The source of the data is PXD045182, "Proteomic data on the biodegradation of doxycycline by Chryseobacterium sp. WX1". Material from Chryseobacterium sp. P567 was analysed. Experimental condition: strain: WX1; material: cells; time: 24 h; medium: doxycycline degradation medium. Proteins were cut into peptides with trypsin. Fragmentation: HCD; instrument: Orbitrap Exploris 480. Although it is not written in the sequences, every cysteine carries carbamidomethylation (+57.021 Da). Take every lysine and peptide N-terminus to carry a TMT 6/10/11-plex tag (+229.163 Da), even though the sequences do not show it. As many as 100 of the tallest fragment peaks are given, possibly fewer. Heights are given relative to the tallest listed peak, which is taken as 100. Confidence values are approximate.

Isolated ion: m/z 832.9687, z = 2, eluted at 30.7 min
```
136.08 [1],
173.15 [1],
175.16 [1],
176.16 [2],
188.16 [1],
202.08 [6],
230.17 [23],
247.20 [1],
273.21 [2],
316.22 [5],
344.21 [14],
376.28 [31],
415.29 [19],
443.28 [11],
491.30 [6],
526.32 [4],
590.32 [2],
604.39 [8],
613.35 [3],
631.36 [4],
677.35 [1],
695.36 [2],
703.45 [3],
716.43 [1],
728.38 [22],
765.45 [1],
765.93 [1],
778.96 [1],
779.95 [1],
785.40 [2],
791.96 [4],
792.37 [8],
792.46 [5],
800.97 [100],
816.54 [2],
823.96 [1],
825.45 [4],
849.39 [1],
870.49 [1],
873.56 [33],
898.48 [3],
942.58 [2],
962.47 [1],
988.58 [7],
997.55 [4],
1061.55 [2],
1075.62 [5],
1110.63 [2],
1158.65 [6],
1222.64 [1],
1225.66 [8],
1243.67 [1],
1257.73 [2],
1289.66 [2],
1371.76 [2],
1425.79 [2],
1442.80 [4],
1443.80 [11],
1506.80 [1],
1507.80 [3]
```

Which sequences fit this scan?
* NVM(ox)SN(deam)GLVLDK	near certain

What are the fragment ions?
376.28	y1
491.30	y2
604.39	y3
703.45	y4
816.54	y5
873.56	y6
988.58	y7
1075.62	y8
1222.64	y9
344.21	b1
443.28	b2
590.32	b3
677.35	b4
792.37	b5
849.39	b6
962.47	b7
1061.55	b8
1289.66	b10
1158.65	y9-64
1257.73	y10-64
526.32	b3-64
613.35	b4-64
728.38	b5-64
785.40	b6-64
898.48	b7-64
997.55	b8-64
1110.63	b9-64
1225.66	b10-64
316.22	a1
415.29	a2
800.97	parent-64^2
823.96	parent-18^2
230.17	tag ion

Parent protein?
Isoleucine--tRNA ligase (ileS, A0AAD0YX32, Chryseobacterium indologenes), residues 669 to 679 (other genes whose proteins hold it: 1).

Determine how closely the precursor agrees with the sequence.
Calc. m/z 832.9683, error +0.5 ppm.

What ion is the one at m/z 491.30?
m/z 491.30 = y2; the last 2 residues (DK), charge 1+.